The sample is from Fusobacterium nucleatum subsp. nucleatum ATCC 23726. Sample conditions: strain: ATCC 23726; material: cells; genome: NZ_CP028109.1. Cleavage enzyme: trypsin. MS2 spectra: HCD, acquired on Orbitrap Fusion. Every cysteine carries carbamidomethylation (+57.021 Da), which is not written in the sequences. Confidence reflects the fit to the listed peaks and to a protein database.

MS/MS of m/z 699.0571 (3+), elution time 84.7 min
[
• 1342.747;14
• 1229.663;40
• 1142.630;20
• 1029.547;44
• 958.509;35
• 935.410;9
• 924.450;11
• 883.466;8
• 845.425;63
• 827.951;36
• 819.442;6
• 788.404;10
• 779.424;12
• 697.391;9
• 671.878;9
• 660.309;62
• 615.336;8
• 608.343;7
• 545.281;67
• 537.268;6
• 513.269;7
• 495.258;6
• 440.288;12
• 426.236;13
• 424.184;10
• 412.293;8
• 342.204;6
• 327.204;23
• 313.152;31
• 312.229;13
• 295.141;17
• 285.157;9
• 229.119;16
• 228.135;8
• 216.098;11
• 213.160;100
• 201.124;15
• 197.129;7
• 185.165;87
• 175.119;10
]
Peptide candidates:
1. VLVEPSQLSLAIGKN(+0.98)GQNAR, high
Modified residues: deamidation on N15; Bonds covered: 14 of 19; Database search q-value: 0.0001; From protein: Transcription termination/antitermination protein NusA (nusA, D5RDJ3); Location: 312-331; Precursor neutral mass: 2094.149 Da
Explained peaks: 213.160 is b2; 185.165 is a2; 545.281 is y5; 845.425 is y8; 660.309 is y6; 1029.547 is y10; 1229.663 is y12; 827.951 is y16++; 958.509 is y9; 313.152 is internal PSQ; 1142.630 is y11; 295.141 is internal PSQ-H2O; 229.119 is internal VE; 201.124 is internal LS; 1342.747 is y13; 312.229 is b3; 426.236 is internal PSQL; 779.424 is y15++; 216.098 is internal SQ; 788.404 is y7; 175.119 is y1; 671.878 is y13++; 615.336 is y12++; 883.466 is y17-H2O++; 513.269 is internal PSQLS; 819.442 is y16-NH3++; 342.204 is internal LVE